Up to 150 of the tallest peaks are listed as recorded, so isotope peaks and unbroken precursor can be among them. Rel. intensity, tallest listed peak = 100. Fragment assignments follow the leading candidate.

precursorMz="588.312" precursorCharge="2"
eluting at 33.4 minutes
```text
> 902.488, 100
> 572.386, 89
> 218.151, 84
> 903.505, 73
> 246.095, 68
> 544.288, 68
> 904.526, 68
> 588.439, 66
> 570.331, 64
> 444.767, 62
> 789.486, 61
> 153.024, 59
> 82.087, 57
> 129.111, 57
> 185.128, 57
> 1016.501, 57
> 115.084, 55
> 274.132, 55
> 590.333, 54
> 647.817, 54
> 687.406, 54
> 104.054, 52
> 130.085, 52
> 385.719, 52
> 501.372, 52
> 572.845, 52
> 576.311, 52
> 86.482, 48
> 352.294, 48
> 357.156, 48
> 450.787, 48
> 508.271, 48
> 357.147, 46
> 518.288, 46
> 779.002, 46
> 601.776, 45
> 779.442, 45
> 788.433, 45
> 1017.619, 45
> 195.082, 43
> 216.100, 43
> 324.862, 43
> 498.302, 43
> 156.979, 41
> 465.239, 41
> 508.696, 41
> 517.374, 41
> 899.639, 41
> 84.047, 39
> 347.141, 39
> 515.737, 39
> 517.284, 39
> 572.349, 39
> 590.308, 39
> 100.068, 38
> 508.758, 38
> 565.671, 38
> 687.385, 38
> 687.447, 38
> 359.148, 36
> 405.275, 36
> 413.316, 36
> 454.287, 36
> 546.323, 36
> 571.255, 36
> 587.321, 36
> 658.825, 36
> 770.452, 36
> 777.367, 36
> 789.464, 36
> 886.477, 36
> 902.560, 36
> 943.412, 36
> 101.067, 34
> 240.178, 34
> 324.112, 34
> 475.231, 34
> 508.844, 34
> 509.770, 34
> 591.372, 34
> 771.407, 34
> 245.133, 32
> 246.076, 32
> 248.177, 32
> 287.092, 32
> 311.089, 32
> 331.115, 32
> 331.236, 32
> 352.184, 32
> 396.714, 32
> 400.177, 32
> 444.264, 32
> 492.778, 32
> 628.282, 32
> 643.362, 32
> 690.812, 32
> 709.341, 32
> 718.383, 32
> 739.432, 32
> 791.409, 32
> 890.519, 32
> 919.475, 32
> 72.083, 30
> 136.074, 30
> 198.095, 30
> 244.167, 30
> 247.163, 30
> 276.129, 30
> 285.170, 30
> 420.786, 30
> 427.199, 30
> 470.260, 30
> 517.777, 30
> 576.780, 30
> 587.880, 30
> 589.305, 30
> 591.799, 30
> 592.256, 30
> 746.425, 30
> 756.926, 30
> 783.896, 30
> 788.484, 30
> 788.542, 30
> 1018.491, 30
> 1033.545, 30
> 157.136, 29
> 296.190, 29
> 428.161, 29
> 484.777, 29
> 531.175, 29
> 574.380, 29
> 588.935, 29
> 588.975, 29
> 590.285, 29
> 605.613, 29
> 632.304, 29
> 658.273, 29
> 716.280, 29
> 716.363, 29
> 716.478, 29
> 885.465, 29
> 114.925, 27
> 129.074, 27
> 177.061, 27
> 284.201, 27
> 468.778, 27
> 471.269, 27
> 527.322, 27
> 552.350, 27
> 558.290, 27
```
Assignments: y2 218.151 | y3 331.236 | y6 572.386 | y7 687.406 | y9 902.488 | y10 1033.545 | y1-NH3 130.085 | y8-H2O 770.452 | y8-H2O++ 385.719 | y9-NH3 885.465 | y10-NH3 1016.501 | y10-H2O++ 508.271 | y10-NH3++ 508.758 | y11-NH3++ 544.288 | imm(V) 72.083 | imm(M) 104.054
Top candidate: AAMNTDAAVLAK, 90%
Bond coverage: 6 of 11; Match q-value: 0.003; Organism: Mycolicibacterium smegmatis; Precursor neutral mass: 1174.609 Da

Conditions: The sample derives from Mycolicibacterium smegmatis MKD8. Sample conditions: material: cell lysate; genotype: N-terminally truncated FtsK-HaloTag (sFtsK-HT); time: exponential phase (OD600 about 0.8); extract: HaloTag affinity pull-down, on-bead tryptic digest. The enzyme used for digestion was trypsin. The mass spectrometer used for acquisition was Synapt XS.